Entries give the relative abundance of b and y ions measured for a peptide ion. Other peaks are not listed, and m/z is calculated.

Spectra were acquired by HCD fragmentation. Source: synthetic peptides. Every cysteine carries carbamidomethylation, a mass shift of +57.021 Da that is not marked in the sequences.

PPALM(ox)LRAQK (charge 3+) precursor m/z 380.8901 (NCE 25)
147.113 | 600 y1
195.113 | 100 b2
346.208 | 100 y3
379.234 | 300 b4
381.718 | 100 y6++
398.231 | 300 b7++
433.749 | 200 b8++
438.260 | 800 y7++
473.779 | 1400 y8++
497.779 | 1000 b9++
502.310 | 200 y4
522.305 | 10000 y9++
526.269 | 100 b5
615.394 | 400 y5
762.429 | 400 y6
875.513 | 500 y7
946.550 | 400 y8

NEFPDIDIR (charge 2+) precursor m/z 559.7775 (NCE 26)
175.119 | 200 y1
244.093 | 5000 b2
288.203 | 1500 y2
364.701 | 1400 y6++
391.161 | 3799 b3
403.230 | 300 y3
438.235 | 1899 y7++
516.314 | 600 y4
631.341 | 400 y5
728.394 | 10000 y6
875.462 | 3501 y7

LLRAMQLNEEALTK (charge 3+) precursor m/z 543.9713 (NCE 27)
147.113 | 1600 y1
227.175 | 800 b2
248.160 | 2200 y2
281.166 | 100 y5++
293.181 | 500 b5++
345.687 | 400 y6++
357.210 | 3601 b6++
361.245 | 1000 y3
383.277 | 500 b3
402.709 | 700 y7++
413.752 | 700 b7++
432.282 | 2200 y4
454.314 | 300 b4
459.251 | 700 y8++
470.773 | 500 b8++
535.295 | 1400 b9++
561.324 | 3101 y5
585.354 | 3201 b5
599.816 | 300 b10++
624.319 | 200 y11++
635.335 | 200 b11++
690.367 | 5698 y6
702.369 | 2400 y12++
713.413 | 10000 b6
742.401 | 600 b13++
758.911 | 1500 y13++
804.410 | 8301 y7
826.497 | 2400 b7
917.494 | 2400 y8
940.540 | 600 b8
1045.552 | 200 y9

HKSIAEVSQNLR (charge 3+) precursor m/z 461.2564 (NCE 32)
175.119 | 1100 y1
265.656 | 100 y4++
266.161 | 1100 b2
288.203 | 500 y2
309.172 | 400 y5++
333.682 | 900 b6++
353.193 | 300 b3
383.216 | 600 b7++
402.246 | 2300 y3
426.732 | 100 b8++
466.277 | 300 b4
530.305 | 2700 y4
537.314 | 600 b5
617.337 | 10000 y5
666.357 | 2100 b6
716.405 | 2100 y6
765.425 | 200 b7
845.448 | 600 y7
916.485 | 100 y8

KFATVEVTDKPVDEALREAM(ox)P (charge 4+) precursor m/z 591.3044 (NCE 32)
116.071 | 10000 y1
263.106 | 440 y2
276.171 | 659 b2
347.208 | 549 b3
448.255 | 659 b4
547.324 | 1538 b5
560.306 | 330 b10++
658.366 | 659 b12++
676.366 | 1868 b6
677.025 | 1318 b18+++
686.350 | 879 y12++
700.704 | 4174 b19+++
715.880 | 769 b13++
745.372 | 549 y20+++
749.716 | 2197 b20+++
775.435 | 1098 b7
780.401 | 549 b14++
932.451 | 549 y8
991.509 | 769 b9

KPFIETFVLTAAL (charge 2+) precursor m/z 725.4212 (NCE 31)
132.102 | 3999 y1
203.139 | 6299 y2
226.155 | 500 b2
274.176 | 1200 y3
375.224 | 1000 y4
432.237 | 800 b7++
481.771 | 3301 b8++
486.307 | 1300 b4
538.313 | 900 b9++
588.837 | 2900 b10++
615.350 | 4299 b5
624.355 | 500 b11++
659.874 | 500 b12++
716.398 | 1300 b6
863.466 | 5898 b7
962.535 | 10000 b8
1075.619 | 5000 b9
1176.666 | 2400 b10
1247.703 | 1500 b11
1318.741 | 700 b12